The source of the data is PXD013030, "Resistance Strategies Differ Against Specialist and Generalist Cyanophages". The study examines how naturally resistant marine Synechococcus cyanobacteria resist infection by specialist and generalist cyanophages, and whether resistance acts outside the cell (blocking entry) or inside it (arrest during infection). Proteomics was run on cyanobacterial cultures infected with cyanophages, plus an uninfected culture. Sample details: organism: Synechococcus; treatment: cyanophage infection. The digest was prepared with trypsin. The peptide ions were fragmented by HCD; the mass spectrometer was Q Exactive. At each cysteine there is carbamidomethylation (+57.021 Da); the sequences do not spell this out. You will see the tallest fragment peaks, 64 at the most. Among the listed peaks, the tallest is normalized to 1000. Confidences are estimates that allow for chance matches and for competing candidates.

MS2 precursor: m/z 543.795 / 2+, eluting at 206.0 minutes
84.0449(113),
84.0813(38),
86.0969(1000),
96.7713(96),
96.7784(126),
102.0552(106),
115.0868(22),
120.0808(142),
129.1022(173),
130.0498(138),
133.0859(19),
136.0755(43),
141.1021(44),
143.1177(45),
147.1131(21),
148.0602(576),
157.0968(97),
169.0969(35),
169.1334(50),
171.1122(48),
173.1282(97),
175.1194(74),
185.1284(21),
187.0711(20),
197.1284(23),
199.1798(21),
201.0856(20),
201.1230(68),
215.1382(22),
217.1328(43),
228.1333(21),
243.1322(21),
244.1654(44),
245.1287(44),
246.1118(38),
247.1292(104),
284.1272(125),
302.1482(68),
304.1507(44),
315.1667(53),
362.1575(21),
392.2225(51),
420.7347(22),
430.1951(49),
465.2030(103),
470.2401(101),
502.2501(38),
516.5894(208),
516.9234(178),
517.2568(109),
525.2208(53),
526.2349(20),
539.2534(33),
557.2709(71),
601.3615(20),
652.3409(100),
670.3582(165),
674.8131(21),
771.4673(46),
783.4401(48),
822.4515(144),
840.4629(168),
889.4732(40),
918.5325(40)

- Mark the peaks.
  148.0602 y1 +E
247.1292 y2 +V
304.1507 y3 +G
245.1287 b2 +PF
302.1482 b3 +G
470.2401 b5 +PA
557.2709 b6 +S
670.3582 b7 +L
783.4401 b8 +L
840.4629 b9 +G
130.0498 y1-18
652.3409 b7-18
822.4515 b9-18
217.1328 a2
129.1022 int. GV-28
141.1021 int. PA-28
143.1177 int. LG-28
157.0968 int. GV
169.0969 int. PA
171.1122 int. LG
173.1282 int. SL-28
201.1230 int. SL
84.0449 imm E-18
86.0969 imm L/I
102.0552 imm E
120.0808 imm F

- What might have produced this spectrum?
  PFGPASLLGVE
P(correct): 99%
Other candidates: none in contention

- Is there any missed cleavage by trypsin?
  None present.